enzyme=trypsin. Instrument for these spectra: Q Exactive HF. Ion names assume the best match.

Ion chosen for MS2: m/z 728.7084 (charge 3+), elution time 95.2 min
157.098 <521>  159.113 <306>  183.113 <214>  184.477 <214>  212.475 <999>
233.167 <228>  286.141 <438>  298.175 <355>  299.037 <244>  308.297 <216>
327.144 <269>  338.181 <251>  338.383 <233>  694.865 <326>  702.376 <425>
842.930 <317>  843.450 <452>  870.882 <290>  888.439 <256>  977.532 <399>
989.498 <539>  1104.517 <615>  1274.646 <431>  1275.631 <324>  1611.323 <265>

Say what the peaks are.
1104.517 → y8
989.498 → y7
157.098 → b2
286.141 → b3
1274.646 → y9
702.376 → y5
298.175 → PSL internal
842.930 → y13^2
888.439 → y6
338.181 → y2

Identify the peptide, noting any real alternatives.
GVEVDPSLIK[+42.0106]DTWHQVYR
Reliability: near certain

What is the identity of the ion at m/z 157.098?
The ion at m/z 157.098 is b2, corresponding to the first 2 residues (GV), charge 1+.

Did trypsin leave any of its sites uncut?
Zero.

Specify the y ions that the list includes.
y2, y5, y6, y7, y8, y9 and y13.

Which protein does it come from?
Dynamin-like GTPase OPA1, mitochondrial (Opa1, P58281), residues 825 to 842 (shared; other genes: 1).